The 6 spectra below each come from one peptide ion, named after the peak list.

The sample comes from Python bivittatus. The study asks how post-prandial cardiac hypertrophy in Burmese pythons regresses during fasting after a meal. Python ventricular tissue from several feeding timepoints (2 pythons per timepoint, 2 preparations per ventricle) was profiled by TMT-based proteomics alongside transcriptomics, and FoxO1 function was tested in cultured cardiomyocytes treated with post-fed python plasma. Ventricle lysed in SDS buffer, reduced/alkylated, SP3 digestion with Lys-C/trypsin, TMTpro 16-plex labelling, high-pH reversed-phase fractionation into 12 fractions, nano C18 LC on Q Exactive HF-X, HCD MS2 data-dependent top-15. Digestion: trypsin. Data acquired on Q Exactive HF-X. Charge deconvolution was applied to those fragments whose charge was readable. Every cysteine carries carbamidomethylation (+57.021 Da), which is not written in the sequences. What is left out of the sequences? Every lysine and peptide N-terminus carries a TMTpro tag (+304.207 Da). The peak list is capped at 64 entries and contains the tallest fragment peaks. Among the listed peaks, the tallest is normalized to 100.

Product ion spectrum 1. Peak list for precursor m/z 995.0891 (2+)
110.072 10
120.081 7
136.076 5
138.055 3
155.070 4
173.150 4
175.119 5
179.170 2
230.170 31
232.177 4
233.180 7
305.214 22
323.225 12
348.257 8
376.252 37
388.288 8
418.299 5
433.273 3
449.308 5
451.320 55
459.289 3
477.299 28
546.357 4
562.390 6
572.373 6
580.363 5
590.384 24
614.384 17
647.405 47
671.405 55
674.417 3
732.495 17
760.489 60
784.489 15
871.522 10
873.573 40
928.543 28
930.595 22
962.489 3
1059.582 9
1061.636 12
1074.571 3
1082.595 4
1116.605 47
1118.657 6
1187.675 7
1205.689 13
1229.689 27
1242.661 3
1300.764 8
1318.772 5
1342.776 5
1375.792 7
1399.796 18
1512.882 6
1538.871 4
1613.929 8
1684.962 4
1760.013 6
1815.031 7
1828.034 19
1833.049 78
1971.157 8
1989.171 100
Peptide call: ATLGIIGMGSIGYK (confident)
Modified residues: only the fixed ones
Molecular formula: C78[13C]14H155N17[15N]4O24S
Intensity explained: 76%
Cleavages seen: 13 of 13
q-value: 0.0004
Protein: Glyoxylate reductase/hydroxypyruvate reductase (LOC103050057, A0A9F5ID62)
Residues: 198-211
Organism: Python bivittatus
Residues whose order the peaks leave open: none
Peak assignments: 1989.171 precursor; 760.489 b5; 451.320 y1; 671.405 y3; 1116.605 y8; 647.405 b4; 873.573 b6; 376.252 b1; 928.543 y6; 477.299 b2; 1229.689 y9; 590.384 b3; 930.595 b7; 305.214 cleaved tag; 1399.796 y11; 614.384 y2; 732.495 a5; 784.489 y4; 1205.689 b10; 1061.636 b8; 871.522 y5; 1059.582 y7; 1613.929 y13; 1300.764 b11-H2O; 348.257 a1; 1187.675 b10-H2O; 1375.792 b12; 1512.882 y12; 1118.657 b9; 572.373 b3-H2O; 562.390 a3; 1318.772 b11; 449.308 a2; 1342.776 y10; 136.076 imm(Y); 1538.871 b13; 459.289 b2-H2O

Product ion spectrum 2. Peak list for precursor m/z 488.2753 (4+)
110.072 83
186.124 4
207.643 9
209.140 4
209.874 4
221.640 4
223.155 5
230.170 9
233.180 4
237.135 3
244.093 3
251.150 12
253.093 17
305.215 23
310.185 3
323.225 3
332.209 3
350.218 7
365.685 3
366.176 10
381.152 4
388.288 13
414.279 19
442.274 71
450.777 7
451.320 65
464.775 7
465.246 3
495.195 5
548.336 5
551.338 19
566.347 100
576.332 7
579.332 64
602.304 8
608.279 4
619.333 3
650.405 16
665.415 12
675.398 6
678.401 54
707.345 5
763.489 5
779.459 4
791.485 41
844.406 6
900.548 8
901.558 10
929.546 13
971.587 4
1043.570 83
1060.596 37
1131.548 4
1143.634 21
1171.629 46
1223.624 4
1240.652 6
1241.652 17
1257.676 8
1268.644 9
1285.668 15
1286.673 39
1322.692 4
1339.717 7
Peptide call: HHVLHDQNVDK (confident)
Modified residues: only the fixed ones
Molecular formula: C73[13C]14H138N22[15N]4O24
Intensity explained: 77%
Cleavages seen: 10 of 10
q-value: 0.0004
Protein: 2-oxoglutarate dehydrogenase complex component E1 (OGDH, A0A9F2NUW0)
Residues: 701-711
Organism: Python bivittatus
Residues whose order the peaks leave open: none
Peak assignments: 566.347 y2; 1043.570 b6; 110.072 imm(H); 442.274 b1; 451.320 y1; 579.332 b2; 678.401 b3; 1171.629 b7; 791.485 b4; 305.215 cleaved tag; 1143.634 a7; 414.279 a1; 551.338 a2; 253.093 internal-HD; 650.405 a3; 1285.668 b8; 665.415 y3; 251.150 internal-LH; 366.176 internal-LHD; 1268.644 b8-NH3; 1257.676 a8; 350.218 internal-HVL; 464.775 b5^2; 495.195 internal-HDQN; 223.155 internal-LH-CO; 763.489 a4; 548.336 y2-H2O; 209.140 internal-HV-CO; 221.640 b1^2; 381.152 internal-HDQ; 779.459 y4; 244.093 internal-DQ; 237.135 internal-HV; 465.246 internal-VLHD; 310.185 b5^3

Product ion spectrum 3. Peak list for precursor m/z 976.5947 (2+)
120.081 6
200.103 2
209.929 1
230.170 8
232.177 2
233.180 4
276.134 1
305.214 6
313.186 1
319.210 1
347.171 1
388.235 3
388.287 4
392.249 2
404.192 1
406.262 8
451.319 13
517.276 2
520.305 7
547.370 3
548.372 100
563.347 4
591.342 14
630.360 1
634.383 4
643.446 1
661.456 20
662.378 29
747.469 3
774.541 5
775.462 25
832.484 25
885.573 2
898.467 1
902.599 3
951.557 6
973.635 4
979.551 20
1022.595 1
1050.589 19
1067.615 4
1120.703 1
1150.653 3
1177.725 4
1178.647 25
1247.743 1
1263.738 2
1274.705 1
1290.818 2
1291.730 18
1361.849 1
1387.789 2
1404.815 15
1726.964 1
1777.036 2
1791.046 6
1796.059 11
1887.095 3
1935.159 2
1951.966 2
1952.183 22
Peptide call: TNAALGFAQILPK (confident)
Modified residues: only the fixed ones
Molecular formula: C78[13C]14H152N18[15N]4O23
Intensity explained: 87%
Cleavages seen: 12 of 12
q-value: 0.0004
Protein: Paraplegin (SPG7, A0A9F2R0X7)
Residues: 535-547
Organism: Python bivittatus
Residues whose order the peaks leave open: none
Peak assignments: 548.372 y2; 662.378 b4; 832.484 b6; 1178.647 b9; 775.462 b5; 1952.183 precursor; 661.456 y3; 979.551 b7; 1050.589 b8; 1291.730 b10; 1404.815 b11; 591.342 b3; 451.319 y1; 406.262 b1; 520.305 b2; 951.557 a7; 305.214 cleaved tag; 120.081 imm(F); 774.541 y4; 973.635 y6; 1177.725 y8; 563.347 a3; 634.383 a4; 902.599 y5; 1150.653 a9; 747.469 a5; 200.103 internal-AQ; 1263.738 a10; 885.573 y5-NH3; 1387.789 b11-NH3; 1290.818 y9; 1120.703 y7; 313.186 internal-AQI; 1274.705 b10-NH3; 347.171 internal-FAQ; 643.446 y3-H2O; 404.192 internal-GFAQ; 1022.595 a8; 1361.849 y10; 276.134 internal-GFA

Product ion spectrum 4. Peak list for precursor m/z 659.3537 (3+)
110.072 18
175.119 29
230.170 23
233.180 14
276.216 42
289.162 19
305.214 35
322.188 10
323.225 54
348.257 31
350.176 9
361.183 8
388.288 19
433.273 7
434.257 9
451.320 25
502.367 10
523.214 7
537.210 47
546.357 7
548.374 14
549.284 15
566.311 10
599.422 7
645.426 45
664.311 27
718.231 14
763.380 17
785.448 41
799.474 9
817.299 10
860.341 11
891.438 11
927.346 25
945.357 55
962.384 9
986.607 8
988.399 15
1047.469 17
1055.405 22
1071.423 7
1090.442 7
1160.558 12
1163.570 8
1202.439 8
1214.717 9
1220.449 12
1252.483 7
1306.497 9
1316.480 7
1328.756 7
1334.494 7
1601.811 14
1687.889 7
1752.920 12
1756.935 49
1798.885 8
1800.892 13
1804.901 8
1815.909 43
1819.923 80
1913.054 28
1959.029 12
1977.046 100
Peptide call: RLNQIGVENTEENR (probable)
Modified residues: only the fixed ones
Molecular formula: C75[13C]7H139N25[15N]2O29
Intensity explained: 12%
Cleavages seen: 7 of 13
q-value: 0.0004
Protein: Fructose-bisphosphate aldolase (ALDOC, A0A9F2RCU9)
Residues: 52-65
Organism: Python bivittatus
Residues whose order the peaks leave open: R1-Q4, V7-E8, T10-E12
Peak assignments: 305.214 cleaved tag; 175.119 y1; 289.162 y2; 1047.469 y9; 1160.558 y10; 1214.717 b8; 799.474 b4-NH3; 986.607 b6; 1687.889 b12; 1328.756 b9

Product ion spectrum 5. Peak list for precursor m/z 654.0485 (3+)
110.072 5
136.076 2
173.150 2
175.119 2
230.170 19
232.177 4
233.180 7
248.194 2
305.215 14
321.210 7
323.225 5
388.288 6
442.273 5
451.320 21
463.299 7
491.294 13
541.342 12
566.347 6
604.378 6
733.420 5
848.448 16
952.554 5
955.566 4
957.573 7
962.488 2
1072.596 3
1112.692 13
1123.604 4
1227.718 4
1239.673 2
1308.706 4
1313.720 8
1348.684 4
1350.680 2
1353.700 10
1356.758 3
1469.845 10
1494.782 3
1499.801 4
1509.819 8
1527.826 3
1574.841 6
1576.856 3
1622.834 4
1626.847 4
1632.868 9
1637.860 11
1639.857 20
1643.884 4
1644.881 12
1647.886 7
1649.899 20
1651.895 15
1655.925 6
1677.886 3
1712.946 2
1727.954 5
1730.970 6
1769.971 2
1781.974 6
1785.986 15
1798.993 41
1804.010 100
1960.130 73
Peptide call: WLEDNKDK (confident)
Modified residues: only the fixed ones
Molecular formula: C70[13C]21H145N15[15N]6O25
Intensity explained: 31%
Cleavages seen: 7 of 7
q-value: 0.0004
Protein: O-acetyl-ADP-ribose deacetylase MACROD1-like (LOC103066091, A0A9F5N0F4)
Residues: 123-130
Organism: Python bivittatus
Residues whose order the peaks leave open: none
Peak assignments: 1960.130 precursor; 451.320 y1; 848.448 b4; 305.215 cleaved tag; 491.294 b1; 1112.692 y4; 1469.845 y7; 1509.819 b7; 463.299 a1; 566.347 y2; 604.378 b2; 733.420 b3; 1227.718 y5; 1356.758 y6; 962.488 b5

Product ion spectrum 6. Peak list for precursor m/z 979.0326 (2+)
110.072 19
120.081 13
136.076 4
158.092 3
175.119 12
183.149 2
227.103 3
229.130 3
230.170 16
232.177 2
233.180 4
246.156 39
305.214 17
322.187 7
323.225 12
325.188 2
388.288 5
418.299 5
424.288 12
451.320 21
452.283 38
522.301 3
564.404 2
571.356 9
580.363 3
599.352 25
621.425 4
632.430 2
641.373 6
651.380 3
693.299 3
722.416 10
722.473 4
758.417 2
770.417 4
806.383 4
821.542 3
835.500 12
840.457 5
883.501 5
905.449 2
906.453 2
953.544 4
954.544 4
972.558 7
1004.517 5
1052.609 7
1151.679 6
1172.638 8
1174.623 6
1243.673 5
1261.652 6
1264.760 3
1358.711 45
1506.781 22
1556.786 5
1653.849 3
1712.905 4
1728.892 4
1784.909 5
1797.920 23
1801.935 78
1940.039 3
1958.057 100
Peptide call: FFPSGIVVLSGGMDAR (confident)
Modified residues: only the fixed ones
Molecular formula: C83[13C]7H142N20[15N]2O24S
Intensity explained: 39%
Cleavages seen: 11 of 15
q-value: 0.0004
Protein: Proteasomal ATPase-associated factor 1 (PAAF1, A0A9F5IF51)
Residues: 138-153
Organism: Python bivittatus
Residues whose order the peaks leave open: S10-D14
Peak assignments: 1358.711 y14; 246.156 y2; 452.283 b1; 599.352 b2; 305.214 cleaved tag; 120.081 imm(F); 424.288 a1; 175.119 y1; 571.356 a2; 1052.609 b7; 1151.679 b8; 1261.652 y13; 1174.623 y12; 1004.517 y10; 840.457 b5; 954.544 b6 M+1; 953.544 b6; 806.383 y8; 693.299 y7; 158.092 y1-NH3; 1264.760 b9; 229.130 y2-NH3; 906.453 y9 M+1; 905.449 y9